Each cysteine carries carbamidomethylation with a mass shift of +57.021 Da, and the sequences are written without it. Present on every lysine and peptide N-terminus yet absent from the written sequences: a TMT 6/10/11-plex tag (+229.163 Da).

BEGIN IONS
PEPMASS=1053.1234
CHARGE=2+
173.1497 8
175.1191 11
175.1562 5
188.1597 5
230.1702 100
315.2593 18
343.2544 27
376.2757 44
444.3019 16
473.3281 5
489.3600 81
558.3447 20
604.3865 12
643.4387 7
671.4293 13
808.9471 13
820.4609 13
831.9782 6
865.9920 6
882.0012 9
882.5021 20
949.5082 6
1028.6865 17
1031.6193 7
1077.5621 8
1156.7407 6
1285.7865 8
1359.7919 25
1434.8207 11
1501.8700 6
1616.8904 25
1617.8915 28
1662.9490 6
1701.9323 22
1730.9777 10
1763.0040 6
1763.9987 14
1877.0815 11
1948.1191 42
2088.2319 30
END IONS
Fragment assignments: 376.2757 [y1]; 489.3600 [y2]; 604.3865 [y3]; 820.4609 [y5]; 949.5082 [y6]; 1077.5621 [y7]; 1434.8207 [y8]; 1763.0040 [y11]; 882.0012 [y11(2+)]; 343.2544 [b1]; 444.3019 [b2]; 558.3447 [b3]; 671.4293 [b4]; 1028.6865 [b5]; 1156.7407 [b6]; 1285.7865 [b7]; 1501.8700 [b9]; 1616.8904 [b10]; 808.9471 [b10(2+)]; 315.2593 [a1]; 643.4387 [a4]; 230.1702 [tag ion]; 882.5021 [y11(2+) 13C]; 1617.8915 [b10 13C]
Top hit: ITNIKQESEDIK (confidence 0.99)
Modifications: only the fixed ones
Intensity explained: 71%
Bond coverage: 10 of 11
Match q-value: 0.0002
Residues whose order the peaks leave open: S8-E9

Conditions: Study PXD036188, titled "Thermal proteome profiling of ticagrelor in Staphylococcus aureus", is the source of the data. The sample material stems from Staphylococcus aureus. Sample conditions: tmt mix: ticagrelor doses and temperatures (2D thermal proteome profiling). The proteins were cleaved with trypsin. Instrument: Q Exactive.